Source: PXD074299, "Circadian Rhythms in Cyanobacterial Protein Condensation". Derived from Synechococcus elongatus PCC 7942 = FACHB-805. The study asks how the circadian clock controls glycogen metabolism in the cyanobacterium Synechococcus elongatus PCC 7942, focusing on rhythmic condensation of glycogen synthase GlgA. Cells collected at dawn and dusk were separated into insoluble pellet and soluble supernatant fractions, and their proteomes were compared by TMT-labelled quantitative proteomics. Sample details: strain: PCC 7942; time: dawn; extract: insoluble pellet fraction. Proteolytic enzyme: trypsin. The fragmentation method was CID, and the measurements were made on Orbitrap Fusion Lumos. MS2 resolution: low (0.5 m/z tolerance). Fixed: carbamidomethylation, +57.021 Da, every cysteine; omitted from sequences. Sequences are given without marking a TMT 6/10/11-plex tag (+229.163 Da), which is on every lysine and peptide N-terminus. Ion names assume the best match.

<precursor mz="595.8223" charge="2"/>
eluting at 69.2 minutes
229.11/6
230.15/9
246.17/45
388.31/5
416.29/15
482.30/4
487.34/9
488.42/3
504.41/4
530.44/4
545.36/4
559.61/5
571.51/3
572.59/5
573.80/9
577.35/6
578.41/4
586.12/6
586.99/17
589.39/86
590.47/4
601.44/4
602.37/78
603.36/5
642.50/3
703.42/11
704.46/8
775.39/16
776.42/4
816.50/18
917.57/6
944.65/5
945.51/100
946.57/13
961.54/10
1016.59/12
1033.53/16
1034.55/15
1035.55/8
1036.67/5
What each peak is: 229.11 -> y2-NH3, 246.17 -> y2, 416.29 -> b1, 487.34 -> b2, 571.51 -> y5-H2O, 586.99 -> precursor-H2O++, 589.39 -> y5, 590.47 -> y5 M+1, 602.37 -> b3, 603.36 -> b3 M+1, 703.42 -> b4, 775.39 -> y7, 776.42 -> y7 M+1, 816.50 -> b5, 917.57 -> a6, 945.51 -> b6, 946.57 -> b6 M+1, 1016.59 -> b7
Best match: WADTLEAR - near certain
Chemical formula: C50[13C]4H84N13[15N]O16
Mass error: +0.5 ppm
Backbone bonds with an ion: 7 of 7
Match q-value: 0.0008
Source protein: YbjN domain-containing protein (Synpcc7942_1412, Q31NC7)
Residues: 98-105
Specificity: one end was not made by the enzyme
Order not shown by the fragments: none